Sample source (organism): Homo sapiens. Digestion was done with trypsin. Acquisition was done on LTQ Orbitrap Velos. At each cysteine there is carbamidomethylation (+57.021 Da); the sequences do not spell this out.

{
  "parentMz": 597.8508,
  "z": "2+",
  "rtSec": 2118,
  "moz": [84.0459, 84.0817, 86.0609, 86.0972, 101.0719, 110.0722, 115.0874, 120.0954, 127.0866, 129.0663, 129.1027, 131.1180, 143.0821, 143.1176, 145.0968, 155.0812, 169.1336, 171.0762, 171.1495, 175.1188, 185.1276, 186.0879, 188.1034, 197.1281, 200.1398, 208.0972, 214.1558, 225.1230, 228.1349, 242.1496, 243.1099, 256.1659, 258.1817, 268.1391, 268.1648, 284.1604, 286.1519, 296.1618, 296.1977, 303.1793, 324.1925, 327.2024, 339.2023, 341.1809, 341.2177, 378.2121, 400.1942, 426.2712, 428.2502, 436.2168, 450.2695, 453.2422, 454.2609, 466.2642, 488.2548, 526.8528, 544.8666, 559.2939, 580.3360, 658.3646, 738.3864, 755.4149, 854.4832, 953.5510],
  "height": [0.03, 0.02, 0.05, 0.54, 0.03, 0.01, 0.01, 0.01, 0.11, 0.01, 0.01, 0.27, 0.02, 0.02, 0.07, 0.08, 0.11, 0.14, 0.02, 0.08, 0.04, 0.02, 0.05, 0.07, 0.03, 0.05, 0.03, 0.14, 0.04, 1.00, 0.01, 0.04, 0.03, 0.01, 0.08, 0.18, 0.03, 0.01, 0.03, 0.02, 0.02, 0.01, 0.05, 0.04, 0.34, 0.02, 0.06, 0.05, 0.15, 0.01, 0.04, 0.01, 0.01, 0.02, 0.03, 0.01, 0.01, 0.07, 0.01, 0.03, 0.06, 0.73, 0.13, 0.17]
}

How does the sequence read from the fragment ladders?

Charge 2+ and m/z 597.8508 put the neutral mass of the precursor at 1193.687 Da.

y ions: C-terminus first, starting mass water plus a proton (19.018):
y1 175.1188: +156.1010 = R
y2 303.1793: +128.0605 = Q
y4 488.2548: +185.0755 = a gap that could be A + N, or G + Q
y5 559.2939: +71.0391 = A
y6 658.3646: +99.0707 = V
y7 755.4149: +97.0503 = P
y8 854.4832: +99.0683 = V
y9 953.5510: +99.0678 = V
From the end of the y ladder to the whole peptide (MH+): 241.14 = a gap that could be L/I + Q

b ladder, read from the N-terminal end, beginning with a proton (1.007):
b2 242.1496: +241.1423 = a gap that could be L/I + Q
b3 341.2177: +99.0681 = V

So far the sequence reads [gap 241.1423]VVPVA[gap 185.0755]QR, with masses in place of the unread parts.

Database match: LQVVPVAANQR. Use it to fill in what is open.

241.1423: LQ, 241.143 by calculation
185.0755: AN, 185.080 by calculation
Whole peptide: calculated 1193.688 Da, measured 1193.687.

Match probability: 99%
Assigned peaks:
- Imm-L/I, 86.0972
- Imm-Q, 101.0719
- AA-CO internal, 115.0874
- AA internal, 143.0821
- VP-CO internal, 169.1336
- y1, 175.1188
- AN internal, 186.0879
- VP internal, 197.1281
- QV-CO internal, 200.1398
- a2, 214.1558
- b2-NH3, 225.1230
- QV internal, 228.1349
- b2, 242.1496
- NQ internal, 243.1099
- PVA internal, 268.1648
- y2-NH3, 286.1519
- VVP internal, 296.1977
- y2, 303.1793
- b3-NH3, 324.1925
- QVV internal, 327.2024
- PVAA internal, 339.2023
- b3, 341.2177
- y7(2+), 378.2121
- y3-NH3, 400.1942
- PVAAN internal, 453.2422
- y4, 488.2548
- y5, 559.2939
- y6, 658.3646
- y7-NH3, 738.3864
- y7, 755.4149
- y8, 854.4832
- y9, 953.5510